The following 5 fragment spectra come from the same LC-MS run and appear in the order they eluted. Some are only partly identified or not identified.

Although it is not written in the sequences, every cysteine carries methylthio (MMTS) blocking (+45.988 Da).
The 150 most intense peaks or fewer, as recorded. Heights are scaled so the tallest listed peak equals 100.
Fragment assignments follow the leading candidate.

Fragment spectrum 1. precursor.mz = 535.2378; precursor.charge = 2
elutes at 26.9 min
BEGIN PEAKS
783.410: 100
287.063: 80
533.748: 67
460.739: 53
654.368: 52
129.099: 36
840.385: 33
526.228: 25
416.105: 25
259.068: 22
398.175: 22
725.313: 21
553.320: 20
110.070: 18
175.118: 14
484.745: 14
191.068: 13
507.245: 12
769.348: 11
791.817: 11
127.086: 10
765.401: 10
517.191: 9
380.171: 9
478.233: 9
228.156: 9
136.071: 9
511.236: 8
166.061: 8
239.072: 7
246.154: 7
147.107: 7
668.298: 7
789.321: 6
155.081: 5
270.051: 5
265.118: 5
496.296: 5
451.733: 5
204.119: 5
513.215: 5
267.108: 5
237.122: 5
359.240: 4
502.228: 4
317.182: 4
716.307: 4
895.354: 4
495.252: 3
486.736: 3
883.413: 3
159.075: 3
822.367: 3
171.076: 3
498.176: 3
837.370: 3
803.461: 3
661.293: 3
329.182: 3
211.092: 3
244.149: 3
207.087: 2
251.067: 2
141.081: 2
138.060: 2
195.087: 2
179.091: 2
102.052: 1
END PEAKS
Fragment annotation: no ion series assigned
Best hit: no confident match

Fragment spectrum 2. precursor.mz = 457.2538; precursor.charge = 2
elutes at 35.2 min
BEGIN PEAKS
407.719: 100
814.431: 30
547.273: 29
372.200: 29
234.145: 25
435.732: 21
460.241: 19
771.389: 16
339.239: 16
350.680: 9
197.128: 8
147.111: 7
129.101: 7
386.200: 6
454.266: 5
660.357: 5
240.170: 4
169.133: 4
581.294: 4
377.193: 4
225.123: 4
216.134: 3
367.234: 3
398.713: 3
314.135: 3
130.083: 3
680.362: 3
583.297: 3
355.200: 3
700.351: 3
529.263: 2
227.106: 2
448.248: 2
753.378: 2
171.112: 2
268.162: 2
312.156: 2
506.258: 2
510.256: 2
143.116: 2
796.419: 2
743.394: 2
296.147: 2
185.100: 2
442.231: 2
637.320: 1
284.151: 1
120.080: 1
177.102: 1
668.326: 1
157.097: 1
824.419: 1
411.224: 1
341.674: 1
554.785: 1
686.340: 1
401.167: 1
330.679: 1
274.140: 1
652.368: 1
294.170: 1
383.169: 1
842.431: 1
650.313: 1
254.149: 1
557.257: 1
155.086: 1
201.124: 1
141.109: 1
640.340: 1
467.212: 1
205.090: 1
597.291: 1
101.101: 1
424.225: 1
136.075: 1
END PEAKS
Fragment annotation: no ion series assigned
Best hit: no confident match

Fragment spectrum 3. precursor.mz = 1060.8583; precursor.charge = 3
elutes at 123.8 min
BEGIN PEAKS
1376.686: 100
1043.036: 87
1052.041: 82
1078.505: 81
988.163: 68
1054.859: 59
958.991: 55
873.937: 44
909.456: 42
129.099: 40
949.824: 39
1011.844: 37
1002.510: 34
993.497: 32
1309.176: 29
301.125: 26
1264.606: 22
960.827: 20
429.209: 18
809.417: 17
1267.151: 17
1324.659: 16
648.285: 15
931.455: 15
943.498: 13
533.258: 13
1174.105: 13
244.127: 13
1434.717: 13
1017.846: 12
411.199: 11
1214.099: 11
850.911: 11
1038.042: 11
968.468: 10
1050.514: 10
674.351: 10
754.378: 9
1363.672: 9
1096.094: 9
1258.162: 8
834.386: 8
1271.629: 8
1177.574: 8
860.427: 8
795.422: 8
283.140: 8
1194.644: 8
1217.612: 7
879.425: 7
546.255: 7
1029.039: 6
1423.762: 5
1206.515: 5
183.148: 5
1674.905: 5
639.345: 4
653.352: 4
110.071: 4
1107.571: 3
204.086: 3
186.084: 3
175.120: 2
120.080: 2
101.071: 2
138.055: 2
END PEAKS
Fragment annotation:
y27²⁺	1376.686
b22-H2O²⁺	1043.036
b22²⁺	1052.041
y10	1078.505
parent-H2O³⁺	1054.859
b20²⁺	958.991
b18²⁺	873.937
b19²⁺	909.456
b21²⁺	1002.510
b21-H2O²⁺	993.497
y12	1264.606
b5	429.209
b17²⁺	809.417
b26²⁺	1267.151
b27²⁺	1324.659
y6	648.285
y5	533.258
b24²⁺	1174.105
y14	1434.717
b5-H2O	411.199
y24²⁺	1214.099
y16²⁺	850.911
b10	968.468
y21²⁺	1050.514
internal PFSVDK	674.351
b8	754.378
y13	1363.672
b26-H2O²⁺	1258.162
y8	834.386
y25²⁺	1271.629
y11	1177.574
b12	1194.644
b25²⁺	1217.612
y17²⁺	879.425
internal PFSVD	546.255
b15	1423.762
b7	639.345
internal PIDDVI	653.352
imm. H	110.071
b3	186.084
imm. F	120.080
a2	101.071
Best hit: GAGDKPIDDVIISAAGHEAVSVPFSVDKADAE (99%)
Formula: C138H218N36O50
Source protein: Peptidyl-prolyl cis-trans isomerase (HPBE_LOCUS4776, A0A183FEH2)
Protein's organism: Heligmosomoides polygyrus
Order not shown by the fragments: G1-G3, D4-K5, P6-I7, D9-V10, S13-A15, P23-F24, K28-E32

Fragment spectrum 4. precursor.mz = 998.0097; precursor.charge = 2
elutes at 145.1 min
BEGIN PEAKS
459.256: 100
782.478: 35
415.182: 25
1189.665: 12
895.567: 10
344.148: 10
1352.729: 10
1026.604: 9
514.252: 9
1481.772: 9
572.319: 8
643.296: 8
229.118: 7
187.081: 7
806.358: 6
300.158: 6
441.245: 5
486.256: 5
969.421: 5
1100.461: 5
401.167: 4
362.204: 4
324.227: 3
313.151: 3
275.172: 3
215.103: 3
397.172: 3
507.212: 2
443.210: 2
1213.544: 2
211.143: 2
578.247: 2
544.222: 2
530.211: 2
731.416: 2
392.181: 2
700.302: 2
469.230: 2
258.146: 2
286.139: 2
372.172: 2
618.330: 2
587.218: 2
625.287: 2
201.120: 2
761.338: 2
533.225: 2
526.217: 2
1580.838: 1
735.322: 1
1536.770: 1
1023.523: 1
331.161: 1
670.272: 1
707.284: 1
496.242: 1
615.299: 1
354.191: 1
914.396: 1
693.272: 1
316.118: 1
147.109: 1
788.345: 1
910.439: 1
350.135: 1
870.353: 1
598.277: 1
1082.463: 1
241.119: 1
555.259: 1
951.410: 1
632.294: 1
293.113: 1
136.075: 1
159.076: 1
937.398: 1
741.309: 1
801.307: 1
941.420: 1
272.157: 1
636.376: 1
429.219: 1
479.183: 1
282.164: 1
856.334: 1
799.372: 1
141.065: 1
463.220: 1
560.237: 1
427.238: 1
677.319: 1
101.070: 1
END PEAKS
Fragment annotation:
y4	459.256
y7	782.478
b4	415.182
y10	1189.665
y8	895.567
internal DLD	344.148
y11	1352.729
y9	1026.604
b5	514.252
y12	1481.772
b6	643.296
internal DL	229.118
b7	806.358
b3	300.158
y4-H2O	441.245
a5	486.256
b8	969.421
b9	1100.461
y3	362.204
internal LPL	324.227
internal PSQ	313.151
y2	275.172
internal DV	215.103
b4-H2O	397.172
internal DVEY	507.212
internal DLDV	443.210
b10	1213.544
internal LP	211.143
internal VEY	392.181
y2-NH3	258.146
internal EYYM	587.218
b6-H2O	625.287
y13	1580.838
b13	1536.770
b5-H2O	496.242
a6	615.299
b7-H2O	788.345
b8-H2O	951.410
internal EY	293.113
imm. Y	136.075
a2	159.076
a8	941.420
a3	272.157
internal PLIPSQ	636.376
imm. Q	101.070
Best hit: ADLDVEYYMLPLIPSQK (99%)
Formula: C92H143N19O28S
Source protein: Lysozyme-1 (lys-1, G3C8W1)
Protein's organism: Heligmosomoides polygyrus
Order not shown by the fragments: A1-L3, P11-I13, Q16-K17

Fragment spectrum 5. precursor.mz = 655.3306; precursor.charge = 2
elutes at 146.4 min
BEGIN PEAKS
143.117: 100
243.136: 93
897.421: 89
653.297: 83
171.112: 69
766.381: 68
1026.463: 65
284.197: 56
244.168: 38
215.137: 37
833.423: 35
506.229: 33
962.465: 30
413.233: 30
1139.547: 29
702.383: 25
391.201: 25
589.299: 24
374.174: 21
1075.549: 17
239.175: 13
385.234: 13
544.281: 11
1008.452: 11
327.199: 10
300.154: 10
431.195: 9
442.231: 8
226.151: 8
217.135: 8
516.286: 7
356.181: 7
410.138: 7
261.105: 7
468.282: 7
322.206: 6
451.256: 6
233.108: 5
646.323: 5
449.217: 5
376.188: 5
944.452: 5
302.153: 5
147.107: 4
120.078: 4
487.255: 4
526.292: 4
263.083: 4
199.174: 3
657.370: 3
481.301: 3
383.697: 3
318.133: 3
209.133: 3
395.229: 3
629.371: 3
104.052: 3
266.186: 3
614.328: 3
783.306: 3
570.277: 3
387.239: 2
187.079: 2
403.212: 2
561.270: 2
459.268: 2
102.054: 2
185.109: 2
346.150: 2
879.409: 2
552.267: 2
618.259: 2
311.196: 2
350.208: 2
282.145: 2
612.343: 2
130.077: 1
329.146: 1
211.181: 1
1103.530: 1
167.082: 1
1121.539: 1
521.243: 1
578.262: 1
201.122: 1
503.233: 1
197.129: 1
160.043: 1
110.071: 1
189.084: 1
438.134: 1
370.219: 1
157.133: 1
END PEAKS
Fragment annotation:
a2	143.117
internal LE	243.136
y7	897.421
y5	653.297
b2	171.112
y6	766.381
y8	1026.463
b3	284.197
y2	244.168
internal LE-CO	215.137
y7-CH4SO	833.423
y4	506.229
y8-CH4SO	962.465
y9	1139.547
y6-CH4SO	702.383
y3	391.201
y5-CH4SO	589.299
y3-NH3	374.174
y9-CH4SO	1075.549
b5	544.281
y8-H2O	1008.452
y4-CH4SO	442.231
a5	516.286
internal FDM(+15.99)	410.138
parent-H2O²⁺	646.323
y7²⁺	449.217
internal LFD	376.188
b6	657.370
y6²⁺	383.697
b4-H2O	395.229
a6	629.371
imm. M	104.052
b3-H2O	266.186
y9²⁺	570.277
y9-H2O²⁺	561.270
imm. E	102.054
y7-H2O	879.409
y9-H2O	1121.539
internal EMLF	521.243
Best hit: GILEMLFDM(+15.99)PK (80%); GLLEMLFDM(+15.99)PK (20%)

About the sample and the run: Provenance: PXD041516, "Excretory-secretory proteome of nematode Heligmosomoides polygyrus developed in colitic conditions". The sample was taken from Heligmosomoides polygyrus bakeri. The sample: material: excretory-secretory products; time: L4 stage (6 days post infection). For digestion, trypsin was used. Which instrument? LTQ Orbitrap Elite.